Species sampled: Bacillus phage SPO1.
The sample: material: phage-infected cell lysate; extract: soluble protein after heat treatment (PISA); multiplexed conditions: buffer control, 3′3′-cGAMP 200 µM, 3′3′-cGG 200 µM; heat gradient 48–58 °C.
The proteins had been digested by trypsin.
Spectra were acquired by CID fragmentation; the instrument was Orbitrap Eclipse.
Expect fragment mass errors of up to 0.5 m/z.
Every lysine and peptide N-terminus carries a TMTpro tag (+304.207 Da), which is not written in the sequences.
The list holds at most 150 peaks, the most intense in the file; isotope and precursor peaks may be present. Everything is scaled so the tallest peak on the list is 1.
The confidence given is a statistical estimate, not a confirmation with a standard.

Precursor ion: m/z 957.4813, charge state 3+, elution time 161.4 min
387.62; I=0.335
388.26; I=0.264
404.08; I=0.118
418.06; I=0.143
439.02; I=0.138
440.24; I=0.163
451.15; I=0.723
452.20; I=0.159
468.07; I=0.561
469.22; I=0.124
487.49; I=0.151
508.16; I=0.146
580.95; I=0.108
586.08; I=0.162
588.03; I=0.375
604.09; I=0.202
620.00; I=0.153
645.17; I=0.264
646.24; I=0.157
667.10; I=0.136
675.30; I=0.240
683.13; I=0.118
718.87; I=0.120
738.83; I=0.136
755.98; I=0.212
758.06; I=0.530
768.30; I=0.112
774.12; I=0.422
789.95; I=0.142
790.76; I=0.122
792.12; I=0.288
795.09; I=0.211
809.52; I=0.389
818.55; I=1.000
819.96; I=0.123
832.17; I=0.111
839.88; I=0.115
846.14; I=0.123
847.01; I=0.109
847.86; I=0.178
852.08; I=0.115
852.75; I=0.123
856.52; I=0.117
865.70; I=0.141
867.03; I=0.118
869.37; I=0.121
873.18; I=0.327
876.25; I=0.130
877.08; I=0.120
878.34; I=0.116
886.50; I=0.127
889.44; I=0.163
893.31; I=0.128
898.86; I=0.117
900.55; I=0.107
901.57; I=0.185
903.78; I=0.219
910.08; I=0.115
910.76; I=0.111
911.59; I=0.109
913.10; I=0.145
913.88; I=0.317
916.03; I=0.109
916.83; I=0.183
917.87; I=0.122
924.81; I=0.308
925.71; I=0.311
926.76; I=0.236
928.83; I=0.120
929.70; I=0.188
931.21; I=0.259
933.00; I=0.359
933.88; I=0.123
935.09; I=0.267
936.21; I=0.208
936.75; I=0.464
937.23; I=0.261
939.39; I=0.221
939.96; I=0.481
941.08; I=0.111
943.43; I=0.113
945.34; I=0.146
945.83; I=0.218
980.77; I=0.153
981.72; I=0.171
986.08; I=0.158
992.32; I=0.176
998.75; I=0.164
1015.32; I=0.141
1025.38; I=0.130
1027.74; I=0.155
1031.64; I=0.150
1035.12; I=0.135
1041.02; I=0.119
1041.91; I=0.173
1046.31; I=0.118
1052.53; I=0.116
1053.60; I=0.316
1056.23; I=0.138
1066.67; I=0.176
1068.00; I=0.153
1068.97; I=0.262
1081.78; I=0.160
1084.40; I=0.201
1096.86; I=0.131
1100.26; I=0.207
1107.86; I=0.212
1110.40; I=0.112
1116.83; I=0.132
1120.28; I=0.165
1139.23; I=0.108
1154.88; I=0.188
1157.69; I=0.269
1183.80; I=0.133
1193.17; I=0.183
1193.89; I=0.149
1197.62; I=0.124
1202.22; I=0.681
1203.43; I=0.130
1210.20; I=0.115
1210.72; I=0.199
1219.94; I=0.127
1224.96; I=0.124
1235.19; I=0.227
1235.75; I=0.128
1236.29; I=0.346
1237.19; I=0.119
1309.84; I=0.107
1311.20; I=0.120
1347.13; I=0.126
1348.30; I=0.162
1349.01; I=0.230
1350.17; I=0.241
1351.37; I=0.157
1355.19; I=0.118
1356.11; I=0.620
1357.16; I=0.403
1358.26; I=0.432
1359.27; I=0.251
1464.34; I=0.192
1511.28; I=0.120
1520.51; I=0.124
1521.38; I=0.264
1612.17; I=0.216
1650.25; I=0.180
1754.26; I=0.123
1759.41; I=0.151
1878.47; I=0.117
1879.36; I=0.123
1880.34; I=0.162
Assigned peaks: 451.15 -> y1, 588.03 -> y2, 645.17 -> y3, 774.12 -> y4, 387.62 -> y4²⁺, 992.32 -> y5, 789.95 -> y10²⁺, 818.55 -> y11²⁺, 1096.86 -> y16²⁺, 1202.22 -> y18²⁺, 468.07 -> b1, 878.34 -> b5, 1520.51 -> b11, 939.96 -> b14²⁺, 873.18 -> b13-H2O²⁺, 452.20 -> y1+i, 469.22 -> b1+i
Sequence: YPIISIEDGLDENDW(diox)EGHK, 90%
Mods: dioxidation on W15; Chemical formula: C115[13C]14H194N26[15N]4O43; Theoretical neutral mass: 2869.4267 Da; Precursor error: -1.6 ppm; Explained intensity: 20%; Cleavages seen: 11 of 18; Residues whose order the peaks leave open: P2-I3, I4-S5, I6-D8, L10-D11, E12-D14